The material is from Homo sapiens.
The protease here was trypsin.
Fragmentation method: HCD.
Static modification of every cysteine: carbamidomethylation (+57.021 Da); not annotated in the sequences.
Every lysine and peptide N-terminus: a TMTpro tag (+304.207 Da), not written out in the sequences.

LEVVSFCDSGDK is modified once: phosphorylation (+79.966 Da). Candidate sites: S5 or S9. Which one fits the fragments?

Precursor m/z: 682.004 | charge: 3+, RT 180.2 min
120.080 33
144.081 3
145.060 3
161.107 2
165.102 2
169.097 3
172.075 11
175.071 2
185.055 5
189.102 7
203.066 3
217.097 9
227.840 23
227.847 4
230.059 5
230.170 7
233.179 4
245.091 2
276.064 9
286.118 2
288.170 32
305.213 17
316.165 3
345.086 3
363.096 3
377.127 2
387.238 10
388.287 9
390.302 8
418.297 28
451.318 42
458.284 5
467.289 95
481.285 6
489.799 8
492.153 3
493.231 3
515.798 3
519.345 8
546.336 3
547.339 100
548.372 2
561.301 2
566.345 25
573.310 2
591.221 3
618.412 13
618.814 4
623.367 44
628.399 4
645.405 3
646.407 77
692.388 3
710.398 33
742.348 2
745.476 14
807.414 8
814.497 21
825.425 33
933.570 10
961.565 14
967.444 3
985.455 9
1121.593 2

With the modification on S5 there is a fit to y4 at 710.398, y5 at 825.425 and y6 at 985.455; with it on S9 there is not. The position is S5, as in LEVVS(ph)FCDSGDK.

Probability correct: 99%
Peak annotations: immonium F 120.08 | internal SG 145.06 | internal DS-CO 175.07 | internal DS-H2O 185.06 | internal DS 203.07 | internal CD 276.06 | whole tag 305.21 | internal CDS-H2O 345.09 | internal CDS 363.10 | a1 390.30 | b1 418.30 | y1 451.32 | y6++ 493.23 | a2 519.35 | b2 547.34 | y2 566.35 | a3 618.41 | y3 623.37 | b3-H2O 628.40 | b3 646.41 | y4-H2O 692.39 | y4 710.40 | b4 745.48 | y5-H2O 807.41 | b5-H3PO4 814.50 | y5 825.43 | b6-H3PO4 961.57 | y6-H2O 967.44 | y6 985.46 | b7-H3PO4 1121.59